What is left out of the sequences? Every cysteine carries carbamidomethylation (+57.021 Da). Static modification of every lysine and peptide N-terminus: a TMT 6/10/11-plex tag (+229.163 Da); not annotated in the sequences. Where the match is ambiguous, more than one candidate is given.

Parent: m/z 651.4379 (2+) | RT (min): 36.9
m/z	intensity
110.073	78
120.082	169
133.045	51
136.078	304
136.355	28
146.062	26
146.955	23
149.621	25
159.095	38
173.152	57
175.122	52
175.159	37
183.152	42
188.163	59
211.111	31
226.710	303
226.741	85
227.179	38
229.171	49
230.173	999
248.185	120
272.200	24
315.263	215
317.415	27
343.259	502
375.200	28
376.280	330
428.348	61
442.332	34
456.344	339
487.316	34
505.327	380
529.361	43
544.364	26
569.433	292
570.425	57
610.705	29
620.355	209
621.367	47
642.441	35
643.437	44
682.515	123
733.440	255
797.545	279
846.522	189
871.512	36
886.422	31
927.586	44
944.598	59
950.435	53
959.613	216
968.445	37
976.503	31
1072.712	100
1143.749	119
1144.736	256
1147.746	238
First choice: IILIDEK
Confidence: 65%
Other possibilities: LLLLDEK - 30%
I/L variants: identical fragment masses.
Neutral mass: 1300.861 Da
Assigned peaks, taking the likeliest candidate: 376.280 is y1; 505.327 is y2; 620.355 is y3; 733.440 is y4; 846.522 is y5; 959.613 is y6; 343.259 is b1; 456.344 is b2; 569.433 is b3; 682.515 is b4; 797.545 is b5; 487.316 is y2-H2O; 315.263 is a1; 428.348 is a2; 227.179 is internal IL; 230.173 is tag ion; 621.367 is y3 M+1

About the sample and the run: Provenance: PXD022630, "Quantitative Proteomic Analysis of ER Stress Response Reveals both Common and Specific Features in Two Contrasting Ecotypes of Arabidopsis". The sample analysed here came from Arabidopsis thaliana. The sample: material: whole seedlings. The protein sample was treated with trypsin for digestion. Instrument used: Q Exactive. Fragmentation used: HCD.